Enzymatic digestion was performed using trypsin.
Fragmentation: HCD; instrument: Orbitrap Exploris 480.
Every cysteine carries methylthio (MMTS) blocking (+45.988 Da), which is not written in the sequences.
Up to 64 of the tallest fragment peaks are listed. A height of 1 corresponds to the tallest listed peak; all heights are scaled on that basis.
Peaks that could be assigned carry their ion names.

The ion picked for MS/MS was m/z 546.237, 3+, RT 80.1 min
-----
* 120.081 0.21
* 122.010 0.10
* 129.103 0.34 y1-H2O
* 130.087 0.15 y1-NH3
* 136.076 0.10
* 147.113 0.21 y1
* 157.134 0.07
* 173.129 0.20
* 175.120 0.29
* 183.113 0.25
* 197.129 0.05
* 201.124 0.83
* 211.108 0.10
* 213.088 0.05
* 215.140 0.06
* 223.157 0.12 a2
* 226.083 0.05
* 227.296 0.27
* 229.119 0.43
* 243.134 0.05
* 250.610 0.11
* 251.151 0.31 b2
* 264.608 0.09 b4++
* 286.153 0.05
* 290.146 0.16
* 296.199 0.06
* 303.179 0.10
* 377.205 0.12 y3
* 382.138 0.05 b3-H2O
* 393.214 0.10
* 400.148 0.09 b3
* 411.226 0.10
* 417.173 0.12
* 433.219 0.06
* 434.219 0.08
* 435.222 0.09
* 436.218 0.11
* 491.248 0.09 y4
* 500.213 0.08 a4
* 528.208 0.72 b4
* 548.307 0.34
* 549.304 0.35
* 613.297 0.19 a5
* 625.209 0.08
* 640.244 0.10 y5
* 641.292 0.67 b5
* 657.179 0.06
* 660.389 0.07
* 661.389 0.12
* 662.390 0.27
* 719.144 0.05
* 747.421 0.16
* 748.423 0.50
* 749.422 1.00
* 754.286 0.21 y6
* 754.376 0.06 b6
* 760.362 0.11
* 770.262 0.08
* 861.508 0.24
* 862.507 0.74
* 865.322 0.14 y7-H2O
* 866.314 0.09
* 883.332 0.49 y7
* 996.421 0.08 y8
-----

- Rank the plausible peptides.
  {"HLCQLIENCNTEK": "confident, 99%"}

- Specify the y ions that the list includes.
  y1, y3, y4, y5, y6, y7 and y8.

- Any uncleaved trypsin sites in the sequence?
  There are none.

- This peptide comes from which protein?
  Protease Do-like 10, mitochondrial (DEGP10, Q9FIV6), residues 518 to 530; the same sequence is also encoded elsewhere (other genes: 2).

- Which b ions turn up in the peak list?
  b2, b3, b4, b5 and b6.